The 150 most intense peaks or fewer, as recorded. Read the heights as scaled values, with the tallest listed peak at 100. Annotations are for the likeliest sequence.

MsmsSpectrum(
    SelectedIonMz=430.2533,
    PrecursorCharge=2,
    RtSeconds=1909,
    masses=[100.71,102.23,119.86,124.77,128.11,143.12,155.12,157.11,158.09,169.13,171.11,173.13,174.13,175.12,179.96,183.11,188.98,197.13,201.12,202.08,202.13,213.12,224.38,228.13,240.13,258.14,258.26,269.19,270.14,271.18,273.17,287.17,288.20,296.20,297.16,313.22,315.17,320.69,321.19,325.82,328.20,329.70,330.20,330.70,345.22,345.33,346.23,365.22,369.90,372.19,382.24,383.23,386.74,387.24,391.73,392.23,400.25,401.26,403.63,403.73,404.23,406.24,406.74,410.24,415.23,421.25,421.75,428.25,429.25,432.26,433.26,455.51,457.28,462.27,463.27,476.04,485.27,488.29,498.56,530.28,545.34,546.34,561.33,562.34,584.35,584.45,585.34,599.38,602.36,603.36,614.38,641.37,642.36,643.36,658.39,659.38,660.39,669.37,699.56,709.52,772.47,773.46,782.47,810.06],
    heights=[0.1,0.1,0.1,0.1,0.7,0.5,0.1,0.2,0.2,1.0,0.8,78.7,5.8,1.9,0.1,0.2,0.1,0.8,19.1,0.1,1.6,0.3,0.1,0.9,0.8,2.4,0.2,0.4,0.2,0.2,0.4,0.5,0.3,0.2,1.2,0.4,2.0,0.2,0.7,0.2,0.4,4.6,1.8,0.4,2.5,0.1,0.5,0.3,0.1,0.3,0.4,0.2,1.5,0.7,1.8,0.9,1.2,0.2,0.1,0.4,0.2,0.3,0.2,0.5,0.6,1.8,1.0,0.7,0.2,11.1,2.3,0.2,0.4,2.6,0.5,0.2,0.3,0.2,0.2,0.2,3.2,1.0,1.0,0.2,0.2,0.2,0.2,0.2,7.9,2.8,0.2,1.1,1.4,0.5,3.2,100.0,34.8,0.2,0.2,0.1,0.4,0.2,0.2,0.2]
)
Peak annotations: 175.12 y1 | 288.20 y2 | 345.22 y3 | 432.26 y4 | 545.34 y5 | 273.17 y5^2 | 602.36 y6 | 659.38 y7 | 772.47 y8 | 386.74 y8^2 | 201.12 b2 | 258.14 b3 | 315.17 b4 | 428.25 b5 | 157.11 y1-H2O | 158.09 y1-NH3 | 271.18 y2-NH3 | 328.20 y3-NH3 | 415.23 y4-NH3 | 584.35 y6-H2O | 585.34 y6-NH3 | 641.37 y7-H2O | 642.36 y7-NH3 | 321.19 y7-H2O^2 | 183.11 b2-H2O | 240.13 b3-H2O | 297.16 b4-H2O | 410.24 b5-H2O | 173.13 a2 | 287.17 a4 | 400.25 a5 | 421.25 parent-H2O^2 | 143.12 int(LG-CO) | 171.11 int(LG) | 228.13 int(LGG) | 174.13 a2 iso1 | 202.13 b2 iso1 | 346.23 y3 iso1 | 387.24 y8^2 iso1 | 401.26 a5 iso1 | 421.75 parent-H2O^2 iso1 | 429.25 b5 iso1 | 433.26 y4 iso1 | 546.34 y5 iso1 | 603.36 y6 iso1 | 660.39 y7 iso1
Rank 1: SLGGLSGIR [very strong]
Mods: none
Chemical formula: C36H66N12O12
Theoretical neutral mass: 858.4923 Da
Mass error: -0.3 ppm
Intensity explained: 91%
Cleavages seen: 8 of 8

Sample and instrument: Fragmentation was carried out by HCD. The sample consists of synthetic peptides.